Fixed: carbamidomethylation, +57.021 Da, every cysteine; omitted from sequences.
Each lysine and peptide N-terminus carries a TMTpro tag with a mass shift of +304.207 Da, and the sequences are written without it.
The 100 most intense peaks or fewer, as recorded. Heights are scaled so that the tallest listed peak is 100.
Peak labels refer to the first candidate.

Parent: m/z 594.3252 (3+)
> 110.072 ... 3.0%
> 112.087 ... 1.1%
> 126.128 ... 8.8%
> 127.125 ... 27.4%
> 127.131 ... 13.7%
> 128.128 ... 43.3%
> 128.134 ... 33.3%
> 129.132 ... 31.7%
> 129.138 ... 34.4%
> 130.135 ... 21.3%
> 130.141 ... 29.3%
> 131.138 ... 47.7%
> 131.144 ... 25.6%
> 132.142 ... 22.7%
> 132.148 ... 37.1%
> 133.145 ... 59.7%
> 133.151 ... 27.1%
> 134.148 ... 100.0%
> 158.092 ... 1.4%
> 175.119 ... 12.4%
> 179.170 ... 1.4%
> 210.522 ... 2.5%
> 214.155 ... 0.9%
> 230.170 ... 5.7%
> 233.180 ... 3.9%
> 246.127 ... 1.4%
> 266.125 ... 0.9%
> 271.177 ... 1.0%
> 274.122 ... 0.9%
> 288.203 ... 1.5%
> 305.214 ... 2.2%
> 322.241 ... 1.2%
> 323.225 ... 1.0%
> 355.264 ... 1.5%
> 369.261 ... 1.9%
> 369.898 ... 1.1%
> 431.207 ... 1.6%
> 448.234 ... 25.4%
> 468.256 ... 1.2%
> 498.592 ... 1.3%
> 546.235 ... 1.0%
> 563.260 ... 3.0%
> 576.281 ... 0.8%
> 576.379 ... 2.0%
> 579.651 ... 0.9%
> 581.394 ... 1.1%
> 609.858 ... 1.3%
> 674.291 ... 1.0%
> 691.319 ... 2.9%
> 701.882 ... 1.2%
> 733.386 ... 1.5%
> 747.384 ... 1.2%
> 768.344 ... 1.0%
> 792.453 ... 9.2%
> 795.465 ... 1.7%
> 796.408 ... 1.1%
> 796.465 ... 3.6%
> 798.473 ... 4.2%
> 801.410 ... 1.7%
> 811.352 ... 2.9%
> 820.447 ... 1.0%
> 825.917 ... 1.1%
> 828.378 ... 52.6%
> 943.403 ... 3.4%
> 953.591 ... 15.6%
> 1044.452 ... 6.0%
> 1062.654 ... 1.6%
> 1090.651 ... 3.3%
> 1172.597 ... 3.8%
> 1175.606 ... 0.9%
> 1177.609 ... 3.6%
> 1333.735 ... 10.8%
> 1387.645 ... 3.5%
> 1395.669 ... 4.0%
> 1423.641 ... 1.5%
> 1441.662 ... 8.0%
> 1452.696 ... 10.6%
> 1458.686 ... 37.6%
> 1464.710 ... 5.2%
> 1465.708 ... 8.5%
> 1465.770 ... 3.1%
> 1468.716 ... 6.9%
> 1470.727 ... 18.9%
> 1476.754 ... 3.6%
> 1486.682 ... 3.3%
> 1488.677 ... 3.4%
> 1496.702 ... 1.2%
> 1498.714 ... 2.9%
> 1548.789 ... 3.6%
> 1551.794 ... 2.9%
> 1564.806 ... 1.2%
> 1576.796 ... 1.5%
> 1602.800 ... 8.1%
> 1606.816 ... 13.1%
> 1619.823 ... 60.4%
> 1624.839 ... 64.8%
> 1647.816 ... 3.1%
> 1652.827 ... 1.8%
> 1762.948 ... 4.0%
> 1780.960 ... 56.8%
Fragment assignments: 175.119 y1+ +R, 288.203 y2+ +I, 448.234 y3+ +C, 563.260 y4+ +D, 691.319 y5+ +Q, 828.378 y6+ +H, 943.403 y7+ +D, 1044.452 y8+ +T, 369.261 b1++ +K, 953.591 b3+ +TD, 1090.651 b4+ +H, 609.858 b5++ +Q, 1333.735 b6+ +D, 747.384 b7++ +C, 158.092 y1-NH3+, 271.177 y2-NH3+, 431.207 y3-NH3+, 546.235 y4-NH3+, 674.291 y5-NH3+, 811.352 y6-NH3+, 1062.654 a4+, 1780.960 p+, 110.072 imm(H), 112.087 imm(R-NH3), 305.214 cleaved tag, 126.128 reporter ion, 127.125 reporter ion, 127.131 reporter ion, 128.128 reporter ion, 128.134 reporter ion, 129.132 reporter ion, 129.138 reporter ion, 130.135 reporter ion, 130.141 reporter ion, 131.138 reporter ion, 131.144 reporter ion, 132.142 reporter ion, 132.148 reporter ion, 133.145 reporter ion, 133.151 reporter ion, 134.148 reporter ion
Matches:
- KTDHQDCIR - 99%
Modifications: only the fixed ones
Chemical formula: C62[13C]14H127N19[15N]4O23S
Calculated mass: 1779.9547 Da
Error: -0.5 ppm
Explained intensity: 69%

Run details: The sample analysed here came from Python bivittatus. The sample: material: heart ventricle tissue; mixed: pooled feeding timepoints (TMT multiplex). The proteins had been digested by trypsin. Instrument: Q Exactive HF-X. Peaks come from MaxQuant's processed lists, in which most multiply charged fragments are given as 1+.